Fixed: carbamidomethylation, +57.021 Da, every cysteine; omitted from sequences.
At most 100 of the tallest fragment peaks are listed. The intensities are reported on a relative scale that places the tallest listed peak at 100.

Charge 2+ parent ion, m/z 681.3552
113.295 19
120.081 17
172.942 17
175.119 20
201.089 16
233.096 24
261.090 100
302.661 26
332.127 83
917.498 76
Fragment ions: 175.119 y1 +R | 917.498 y8 | 261.090 b2 +ME | 332.127 b3 +A | 233.096 a2 | 120.081 imm F
Proposed peptide: MEALPFGIAAWR
P(correct): 90%
Modifications: none | Explained intensity: 80% | Backbone bonds with an ion: 4 of 11 | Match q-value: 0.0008 | Neutral mass: 1360.696 Da | Residues whose order the peaks leave open: M1-E2, P5-W11

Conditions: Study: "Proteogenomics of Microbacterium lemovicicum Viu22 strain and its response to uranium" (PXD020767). Origin (species): Microbacterium sp. LEw-1055. Recorded for this sample: strain: Viu22. Cleavage enzyme: trypsin. Run on Q Exactive HF.